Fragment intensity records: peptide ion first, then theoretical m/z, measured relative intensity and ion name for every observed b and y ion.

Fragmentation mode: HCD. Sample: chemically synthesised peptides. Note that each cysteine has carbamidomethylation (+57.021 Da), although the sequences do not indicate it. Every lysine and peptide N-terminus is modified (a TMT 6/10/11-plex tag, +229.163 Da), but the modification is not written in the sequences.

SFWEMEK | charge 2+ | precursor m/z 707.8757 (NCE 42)
(1098.55,7) [y6]
(1039.48,10) [b6]
(951.48,16) [y5]
(910.43,14) [b5]
(779.39,59) [b4]
(765.40,28) [y4]
(650.35,36) [b3]
(636.36,42) [y3]
(505.32,33) [y2]
(464.27,79) [b2]
(376.28,72) [y1]
(317.20,100) [b1]

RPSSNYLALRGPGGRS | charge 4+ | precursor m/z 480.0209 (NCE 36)
(630.84,17) [y12++]
(616.35,17) [b9++]
(573.82,33) [y11++]
(559.81,100) [b8++]
(552.64,17) [b14+++]
(530.27,67) [y6]
(524.29,50) [b7++]
(492.29,67) [y10++]
(473.25,33) [y5]
(467.75,67) [b6++]
(463.27,50) [b10+++]
(435.75,67) [y9++]
(386.22,33) [b5++]
(376.19,17) [y4]

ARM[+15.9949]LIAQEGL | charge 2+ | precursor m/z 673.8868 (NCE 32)
(1029.61,7) [b7]
(901.55,12) [b6]
(830.51,12) [b5]
(717.43,2) [b4]
(630.35,2) [y6]
(608.34,40) [b9++]
(579.83,100) [b8++]
(517.26,4) [y5]
(515.31,40) [b7++]
(457.31,5) [b2]
(451.28,11) [b6++]
(446.22,9) [y4]
(415.76,16) [b5++]
(318.17,13) [y3]
(301.21,2) [b1]
(189.12,20) [y2]
(132.10,16) [y1]

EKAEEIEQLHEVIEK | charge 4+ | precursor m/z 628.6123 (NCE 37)
(1415.78,1) [b8]
(1287.72,3) [b7]
(1158.68,1) [b6]
(1045.59,2) [b5]
(983.57,6) [y6]
(947.52,1) [b12++]
(898.49,2) [y13++]
(897.99,2) [b11++]
(846.51,25) [y5]
(833.46,1) [b10++]
(764.93,44) [b9++]
(717.47,34) [y4]
(716.47,2) [b2]
(708.39,100) [b8++]
(669.71,2) [b13+++]
(644.36,50) [b7++]
(632.02,9) [b12+++]
(618.40,39) [y3]
(599.33,28) [y13+++]
(598.99,32) [b11+++]
(579.84,23) [b6++]
(555.98,18) [b10+++]
(523.30,26) [b5++]
(505.32,29) [y2]
(492.29,8) [y6++]
(458.78,5) [b4++]
(394.26,1) [b3++]
(376.28,18) [y1]
(358.74,2) [b2++]

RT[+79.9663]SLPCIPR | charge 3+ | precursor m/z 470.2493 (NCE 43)
(842.46,12) [y7]
(755.42,6) [y6]
(642.34,100) [y5]
(545.29,49) [y4]
(386.27,8) [b1]
(385.26,18) [y3]
(384.20,3) [b4++]
(327.66,13) [b3++]
(321.67,22) [y5++]
(284.15,42) [b2++]
(272.17,50) [y2]
(193.64,38) [b1++]
(175.12,47) [y1]

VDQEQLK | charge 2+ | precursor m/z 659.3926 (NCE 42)
(989.55,18) [y6]
(942.51,18) [b6]
(874.52,20) [y5]
(829.43,43) [b5]
(746.46,17) [y4]
(701.37,38) [b4]
(617.42,20) [y3]
(572.32,26) [b3]
(489.36,36) [y2]
(444.27,100) [b2]
(376.28,81) [y1]
(329.24,32) [b1]

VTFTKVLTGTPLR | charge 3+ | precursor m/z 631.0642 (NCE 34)
(1506.93,4) [b10]
(1461.90,5) [y11]
(1314.83,5) [y10]
(1213.78,4) [y9]
(859.04,39) [b12++]
(856.53,22) [y8]
(781.98,93) [y12++]
(757.46,34) [y7]
(753.97,83) [b10++]
(731.45,24) [y11++]
(703.44,52) [b9++]
(678.40,10) [b4]
(674.93,32) [b8++]
(657.92,16) [y10++]
(644.37,34) [y6]
(624.41,56) [b7++]
(607.40,14) [y9++]
(577.35,10) [b3]
(567.87,56) [b6++]
(543.32,16) [y5]
(518.33,64) [b5++]
(486.30,3) [y4]
(430.29,22) [b2]
(385.26,16) [y3]
(329.24,53) [b1]
(175.12,100) [y1]

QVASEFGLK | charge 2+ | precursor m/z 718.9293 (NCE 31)
(1079.63,81) [y8]
(1061.58,38) [b8]
(980.56,79) [y7]
(948.50,24) [b7]
(909.52,57) [y6]
(891.48,30) [b6]
(822.49,16) [y5]
(744.41,49) [b5]
(693.45,57) [y4]
(615.37,19) [b4]
(546.38,42) [y3]
(528.33,45) [b3]
(489.36,16) [y2]
(457.30,69) [b2]
(376.28,61) [y1]
(358.23,100) [b1]

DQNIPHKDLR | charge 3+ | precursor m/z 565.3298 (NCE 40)
(994.60,15) [y6]
(897.55,3) [y5]
(760.44,6) [b9++]
(703.89,29) [b8++]
(700.38,26) [b4]
(675.40,6) [y9++]
(646.38,4) [b7++]
(587.30,58) [b3]
(554.35,2) [y7++]
(497.80,13) [y6++]
(473.26,16) [b2]
(403.23,3) [y3]
(345.20,21) [b1]
(288.20,100) [y2]
(175.12,44) [y1]

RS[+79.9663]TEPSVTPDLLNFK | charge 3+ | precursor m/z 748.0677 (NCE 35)
(1459.84,4) [y11]
(1379.64,2) [b10]
(1176.68,8) [y8]
(1075.63,44) [y7]
(1066.51,3) [b7]
(978.58,10) [y6]
(863.56,17) [y5]
(860.43,3) [b13++]
(803.41,6) [b12++]
(783.36,17) [b4]
(750.47,43) [y4]
(746.87,18) [b11++]
(730.42,3) [y11++]
(690.32,61) [b10++]
(637.39,100) [y3]
(588.84,6) [y8++]
(584.28,12) [b8++]
(538.32,18) [y7++]
(533.76,12) [b7++]
(523.34,52) [y2]
(484.23,12) [b6++]
(440.71,9) [b5++]
(392.18,30) [b4++]
(386.27,7) [b1]
(376.28,60) [y1]
(375.74,1) [y4++]
(277.14,4) [b2++]
(262.18,1) [y2++]

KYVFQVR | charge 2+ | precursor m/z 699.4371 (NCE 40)
(1223.76,50) [b6]
(1124.69,24) [b5]
(996.63,24) [b4]
(849.56,21) [b3]
(811.45,20) [y6]
(750.49,23) [b2]
(648.38,10) [y5]
(612.38,16) [b6++]
(587.43,29) [b1]
(562.85,75) [b5++]
(498.82,40) [b4++]
(402.25,7) [y3]
(274.19,10) [y2]
(175.12,100) [y1]